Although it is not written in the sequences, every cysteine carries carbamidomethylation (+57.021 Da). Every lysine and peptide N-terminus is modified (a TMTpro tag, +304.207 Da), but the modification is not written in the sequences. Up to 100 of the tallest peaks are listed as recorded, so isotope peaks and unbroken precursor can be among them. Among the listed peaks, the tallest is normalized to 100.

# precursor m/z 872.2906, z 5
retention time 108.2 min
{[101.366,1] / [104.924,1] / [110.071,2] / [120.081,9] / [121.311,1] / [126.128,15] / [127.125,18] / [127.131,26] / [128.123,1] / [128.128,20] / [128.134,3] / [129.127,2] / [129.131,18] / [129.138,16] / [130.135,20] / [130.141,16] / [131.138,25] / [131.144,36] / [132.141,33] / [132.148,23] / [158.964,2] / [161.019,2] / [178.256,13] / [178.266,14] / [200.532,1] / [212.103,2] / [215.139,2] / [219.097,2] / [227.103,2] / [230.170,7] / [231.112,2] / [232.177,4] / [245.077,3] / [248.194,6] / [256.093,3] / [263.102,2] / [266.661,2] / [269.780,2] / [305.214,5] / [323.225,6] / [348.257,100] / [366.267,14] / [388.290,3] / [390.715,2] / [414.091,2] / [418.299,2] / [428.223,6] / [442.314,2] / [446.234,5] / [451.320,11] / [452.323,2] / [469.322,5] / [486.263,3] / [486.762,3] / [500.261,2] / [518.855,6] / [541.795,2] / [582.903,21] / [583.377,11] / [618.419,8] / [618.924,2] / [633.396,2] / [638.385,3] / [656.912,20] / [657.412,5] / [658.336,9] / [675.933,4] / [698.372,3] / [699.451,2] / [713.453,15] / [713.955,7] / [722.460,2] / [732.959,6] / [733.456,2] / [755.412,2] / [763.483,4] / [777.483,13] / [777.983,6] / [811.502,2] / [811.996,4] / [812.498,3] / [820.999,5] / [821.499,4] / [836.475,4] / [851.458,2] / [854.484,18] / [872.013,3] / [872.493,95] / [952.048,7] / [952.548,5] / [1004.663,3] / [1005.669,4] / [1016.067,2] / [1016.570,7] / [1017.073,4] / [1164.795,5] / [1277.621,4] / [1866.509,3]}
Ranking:
* SKIVEFLQSFDEITAM(ox)TGDGVNDAPALKK (very strong, 99%)
Intensity explained: 55% | Backbone bonds with an ion: 15 of 28 | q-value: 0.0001 | Stretches of unproven order: S1-I3, F10-D11, I13-V21, P25-L27
Fragment matches:
mz,ion
120.081,imm(F)
126.128,reporter
127.125,reporter
127.131,reporter
128.123,reporter
128.128,reporter
128.134,reporter
129.127,reporter
129.131,reporter
129.138,reporter
130.135,reporter
130.141,reporter
131.138,reporter
131.144,reporter
132.141,reporter
132.148,reporter
305.214,whole tag
442.314,y2^2+
451.320,y1
452.323,y1 13C
469.322,b3^2+
518.855,b4^2+
582.903,y5^2+
583.377,b5^2+
618.419,y6^2+
618.924,y6^2+ 13C
656.912,b6^2+
657.412,b6^2+ 13C
675.933,y7^2+
713.453,b7^2+
713.955,b7^2+ 13C
732.959,y8^2+
733.456,y8^2+ 13C
777.483,b8^2+
777.983,b8^2+ 13C
811.996,b9-H2O^2+
812.498,b9-H2O^2+ 13C
820.999,b9^2+
821.499,b9^2+ 13C
952.048,b11^2+
952.548,b11^2+ 13C
1016.570,b12^2+
1017.073,b12^2+ 13C
1164.795,y5

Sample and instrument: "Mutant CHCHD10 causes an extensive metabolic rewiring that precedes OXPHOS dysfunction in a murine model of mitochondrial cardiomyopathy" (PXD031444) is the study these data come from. The sample derives from Mus musculus. Experimental condition: material: heart. The protease here was trypsin. MS/MS on Orbitrap Fusion Lumos, fragmentation by HCD.